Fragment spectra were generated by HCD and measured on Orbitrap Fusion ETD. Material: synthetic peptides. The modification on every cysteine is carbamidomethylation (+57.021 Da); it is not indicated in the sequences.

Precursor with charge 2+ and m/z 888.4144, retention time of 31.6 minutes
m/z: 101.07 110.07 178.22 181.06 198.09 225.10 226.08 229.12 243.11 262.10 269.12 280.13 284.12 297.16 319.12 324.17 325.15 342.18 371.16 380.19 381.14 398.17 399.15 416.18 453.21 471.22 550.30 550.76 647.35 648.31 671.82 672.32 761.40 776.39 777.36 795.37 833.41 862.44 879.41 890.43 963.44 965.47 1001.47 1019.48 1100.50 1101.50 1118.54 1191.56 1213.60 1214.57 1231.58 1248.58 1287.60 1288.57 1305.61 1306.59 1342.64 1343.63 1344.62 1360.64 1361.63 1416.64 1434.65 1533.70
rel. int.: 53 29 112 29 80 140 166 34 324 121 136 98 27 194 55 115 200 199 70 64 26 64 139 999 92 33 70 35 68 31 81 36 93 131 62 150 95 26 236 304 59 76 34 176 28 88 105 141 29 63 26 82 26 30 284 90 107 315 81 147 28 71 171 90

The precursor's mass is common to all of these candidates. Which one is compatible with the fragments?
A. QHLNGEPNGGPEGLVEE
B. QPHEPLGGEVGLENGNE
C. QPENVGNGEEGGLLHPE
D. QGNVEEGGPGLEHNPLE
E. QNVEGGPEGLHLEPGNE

Candidate E: QNVEGGPEGLHLEPGNE. The b and y ions that match come to 4 for A, 6 for B, 0 for C, 1 for D and 16 for E.

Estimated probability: 99%
Annotation: {"416.18": "y4", "243.11": "b2", "1343.63": "b13-NH3", "890.43": "y8-H2O", "1305.61": "y13", "879.41": "precursor-H2O++", "325.15": "b3-NH3", "342.18": "b3", "1434.65": "y14", "226.08": "b2-NH3", "795.37": "y7", "1360.64": "b13", "1191.56": "y11", "225.10": "b2-H2O", "399.15": "y4-NH3", "269.12": "internal PGN", "262.10": "y2", "324.17": "b3-H2O", "1342.64": "b13-H2O", "1118.54": "b11", "453.21": "b4-H2O", "1533.70": "y15", "1101.50": "b11-NH3", "1248.58": "y12", "1344.62": "b13-NH3 isotope", "671.82": "b13-H2O++", "965.47": "y9", "1416.64": "y14-H2O", "647.35": "internal PEGLHL", "380.19": "internal HLE", "398.17": "y4-H2O", "1214.57": "b12-NH3", "777.36": "y7-H2O", "963.44": "b10-H2O", "319.12": "y3", "101.07": "a1", "672.32": "b13-NH3++", "550.76": "b11-H2O++", "229.12": "internal VE", "471.22": "b4", "1288.57": "y13-NH3", "110.07": "imm. H", "1213.60": "b12-H2O", "1100.50": "b11-H2O", "1361.63": "b13 isotope", "284.12": "internal GPE", "1231.58": "b12", "1287.60": "y13-H2O"}